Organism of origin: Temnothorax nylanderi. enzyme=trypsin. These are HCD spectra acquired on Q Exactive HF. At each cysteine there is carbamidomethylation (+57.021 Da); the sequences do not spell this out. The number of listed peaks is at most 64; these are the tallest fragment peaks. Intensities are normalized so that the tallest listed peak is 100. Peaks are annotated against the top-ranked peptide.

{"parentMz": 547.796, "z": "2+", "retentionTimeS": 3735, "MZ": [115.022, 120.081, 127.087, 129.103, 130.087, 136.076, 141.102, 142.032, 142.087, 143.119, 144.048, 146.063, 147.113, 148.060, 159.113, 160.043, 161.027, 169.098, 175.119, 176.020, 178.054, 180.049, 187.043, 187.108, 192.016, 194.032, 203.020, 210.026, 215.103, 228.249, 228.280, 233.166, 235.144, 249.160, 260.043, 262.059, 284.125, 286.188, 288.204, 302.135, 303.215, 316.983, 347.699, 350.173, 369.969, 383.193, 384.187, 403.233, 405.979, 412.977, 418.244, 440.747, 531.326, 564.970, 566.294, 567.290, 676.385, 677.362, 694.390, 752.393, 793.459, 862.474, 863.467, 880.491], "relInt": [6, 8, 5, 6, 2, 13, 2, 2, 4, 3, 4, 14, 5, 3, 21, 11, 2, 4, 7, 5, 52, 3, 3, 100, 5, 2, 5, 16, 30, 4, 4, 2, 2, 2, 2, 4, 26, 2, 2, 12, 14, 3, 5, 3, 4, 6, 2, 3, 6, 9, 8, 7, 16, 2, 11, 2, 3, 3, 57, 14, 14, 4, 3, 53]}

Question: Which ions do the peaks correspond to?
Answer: y1 147.113, y2 303.215, y3 418.244, y4 531.326, y5 694.390, y5²⁺ 347.699, y6 793.459, y7 880.491, y7²⁺ 440.747, b2 215.103, b3 302.135, y1-H2O 129.103, y1-NH3 130.087, y2-NH3 286.188, y5-H2O 676.385, y7-H2O 862.474, y7-NH3 863.467, b3-H2O 284.125, b4-H2O 383.193, a2 187.108, int SVY 350.173, imm Y 136.076

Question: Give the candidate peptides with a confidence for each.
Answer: DVSVYLDRK 99%